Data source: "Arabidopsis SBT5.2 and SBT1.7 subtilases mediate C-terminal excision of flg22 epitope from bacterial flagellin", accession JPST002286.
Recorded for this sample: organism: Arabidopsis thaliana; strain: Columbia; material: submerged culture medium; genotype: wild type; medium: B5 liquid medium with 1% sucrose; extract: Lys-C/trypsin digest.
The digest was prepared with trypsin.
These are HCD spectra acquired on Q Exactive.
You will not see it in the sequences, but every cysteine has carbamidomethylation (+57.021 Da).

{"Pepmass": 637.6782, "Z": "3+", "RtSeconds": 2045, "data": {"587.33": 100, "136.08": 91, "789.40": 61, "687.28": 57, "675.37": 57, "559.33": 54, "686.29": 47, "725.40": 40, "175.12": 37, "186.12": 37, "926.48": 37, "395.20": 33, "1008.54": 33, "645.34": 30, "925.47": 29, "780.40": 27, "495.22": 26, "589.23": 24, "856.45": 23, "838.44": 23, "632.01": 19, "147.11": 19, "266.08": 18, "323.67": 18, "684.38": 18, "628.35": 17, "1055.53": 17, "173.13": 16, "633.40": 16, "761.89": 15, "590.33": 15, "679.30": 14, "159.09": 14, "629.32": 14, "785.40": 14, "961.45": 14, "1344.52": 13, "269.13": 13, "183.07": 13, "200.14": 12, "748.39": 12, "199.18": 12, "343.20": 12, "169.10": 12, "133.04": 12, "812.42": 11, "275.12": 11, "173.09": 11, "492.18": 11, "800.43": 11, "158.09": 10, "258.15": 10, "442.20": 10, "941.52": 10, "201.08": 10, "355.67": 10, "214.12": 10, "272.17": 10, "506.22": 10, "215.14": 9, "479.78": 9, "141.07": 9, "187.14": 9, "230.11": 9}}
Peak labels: 175.12 (y1), 675.37 (y6), 838.44 (y7), 925.47 (y8), 323.67 (b5^2), 761.89 (b14^2), 812.42 (b15^2), 158.09 (y1-NH3), 186.12 (y3-H2O^2), 629.32 (b5-NH3), 856.45 (b8-NH3), 632.01 (precursor-NH3^3), 258.15 (GIS internal), 343.20 (QTL internal), 136.08 (Y immonium)
Top candidate: RFRGEIGGISYGTQTLR
Estimated probability: 0.90
Molecular formula: C83H135N27O25; Monoisotopic mass: 1910.0122 Da; Bond coverage: 7 of 16; Observed mass: 1910.013 Da; Stretches of unproven order: R1-E5, I6-I9, G12-Q14